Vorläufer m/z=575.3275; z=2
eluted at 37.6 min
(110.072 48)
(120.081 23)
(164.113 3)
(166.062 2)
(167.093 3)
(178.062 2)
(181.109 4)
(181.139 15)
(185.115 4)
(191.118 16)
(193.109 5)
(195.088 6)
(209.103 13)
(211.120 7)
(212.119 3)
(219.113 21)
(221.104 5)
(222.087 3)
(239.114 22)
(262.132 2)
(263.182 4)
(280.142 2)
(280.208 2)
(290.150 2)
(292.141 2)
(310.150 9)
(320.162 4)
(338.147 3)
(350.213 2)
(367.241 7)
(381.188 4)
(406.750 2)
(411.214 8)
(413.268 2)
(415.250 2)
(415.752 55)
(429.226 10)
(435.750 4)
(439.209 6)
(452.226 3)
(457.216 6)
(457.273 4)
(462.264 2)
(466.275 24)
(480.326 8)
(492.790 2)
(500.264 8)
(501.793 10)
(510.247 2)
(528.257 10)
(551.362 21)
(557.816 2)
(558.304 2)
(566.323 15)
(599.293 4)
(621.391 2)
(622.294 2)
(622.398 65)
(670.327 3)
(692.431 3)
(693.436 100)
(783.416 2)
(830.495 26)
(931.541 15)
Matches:
#1 FATHAAALSVR(+6.02) (prob. 0.99)
Elemental formula: C45[13C]6H82N16O14
Precursor error: +0.6 ppm
Backbone bonds with an ion: 10 of 10
Source protein: Splicing factor, proline- and glutamine-rich (SFPQ, P23246)
Species: Homo sapiens
Neutral mass: 1148.640 Da
Order not shown by the fragments: none
Matched peaks: y7 at 693.436, y6 at 622.398, y8²⁺ at 415.752, imm H at 110.072, y8 at 830.495, y9²⁺ at 466.275, imm F at 120.081, internal-TH at 239.114, y5 at 551.362, b2 at 219.113, a2 at 191.118, y9 at 931.541, y1 at 181.139, precursor-H2O²⁺ at 566.323, internal-HA at 209.103, b5 at 528.257, y10²⁺ at 501.793, a4 at 429.226, internal-ATH at 310.150, a5 at 500.264, y4 at 480.326, y3 at 367.241, internal-TH-CO at 211.120, b4 at 457.216, b4-H2O at 439.209, internal-TH-H2O at 221.104, internal-ATHA at 381.188, internal-HA-CO at 181.109, b6 at 599.293, y9-H2O²⁺ at 457.273, b3 at 320.162, y2-NH3 at 263.182, b7 at 670.327, y1-NH3 at 164.113, y3-NH3 at 350.213, internal-ATH-H2O at 292.141, b5-H2O at 510.247, y8-H2O²⁺ at 406.750, internal-HAA at 280.142, y2 at 280.208, b8 at 783.416, y10-H2O²⁺ at 492.790

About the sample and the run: The analysed material came from Homo sapiens. Experimental condition: strain: SNU-1; material: cells; health: stomach cancer; fraction: fraction 7. The protease here was trypsin. Fragmentation was carried out by HCD, with Q Exactive as the instrument.